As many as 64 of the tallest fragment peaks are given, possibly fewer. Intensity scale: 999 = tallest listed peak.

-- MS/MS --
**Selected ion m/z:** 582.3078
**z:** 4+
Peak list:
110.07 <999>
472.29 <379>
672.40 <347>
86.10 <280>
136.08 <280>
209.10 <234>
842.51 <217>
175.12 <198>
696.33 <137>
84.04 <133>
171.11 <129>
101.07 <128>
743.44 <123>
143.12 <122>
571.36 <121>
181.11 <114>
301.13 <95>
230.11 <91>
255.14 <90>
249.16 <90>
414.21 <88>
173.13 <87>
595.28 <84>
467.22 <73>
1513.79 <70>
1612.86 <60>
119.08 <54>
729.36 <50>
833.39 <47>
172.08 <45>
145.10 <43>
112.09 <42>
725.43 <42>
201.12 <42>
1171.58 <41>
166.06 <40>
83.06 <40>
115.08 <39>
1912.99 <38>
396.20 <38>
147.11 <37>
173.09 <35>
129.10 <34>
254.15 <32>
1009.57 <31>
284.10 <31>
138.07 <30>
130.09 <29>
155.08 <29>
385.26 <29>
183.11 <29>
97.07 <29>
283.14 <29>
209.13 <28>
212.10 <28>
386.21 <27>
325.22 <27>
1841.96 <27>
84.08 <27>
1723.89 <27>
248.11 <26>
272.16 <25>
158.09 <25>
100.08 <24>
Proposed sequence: LYHATQVSVRPLQHTQYER (confidence 99%)
Formula: C103H160N32O30; Precursor mass error: +1.8 ppm; Share of listed intensity explained: 59%; Backbone bonds with an ion: 10 of 18; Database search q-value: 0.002; Precursor neutral mass: 2325.202 Da; Residues the ladder does not order: L1-H3, T5-Q6, S8-R10, P11-Q13, Y17-E18
Annotation: imm(E-H2O) at 84.04; imm(L/I) at 86.10; imm(Q) at 101.07; imm(H) at 110.07; imm(R-NH3) at 112.09; imm(Y) at 136.08; internal-AT-CO at 145.10; internal-AT-H2O at 155.08; y1-NH3 at 158.09; internal-AT at 173.09; y1 at 175.12; internal-HA-CO at 181.11; internal-HA at 209.10; internal-TQ-H2O at 212.10; internal-TQ at 230.11; a2 at 249.16; internal-YH at 301.13; a3 at 386.21; b3-H2O at 396.20; b3 at 414.21; y3 at 467.22; y4 at 595.28; y5 at 696.33; y6 at 833.39; y9 at 1171.58; y12 at 1513.79; y13 at 1612.86; y14-NH3 at 1723.89; y15 at 1841.96; y16 at 1912.99

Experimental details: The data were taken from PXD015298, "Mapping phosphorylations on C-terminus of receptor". Species sampled: Spodoptera frugiperda. Recorded for this sample: extract: in-gel tryptic digest. Proteolytic enzyme: trypsin. Tandem mass spectra were obtained on Q Exactive HF. Fragment m/z values are singly charged equivalents where a charge could be assigned, and as recorded otherwise.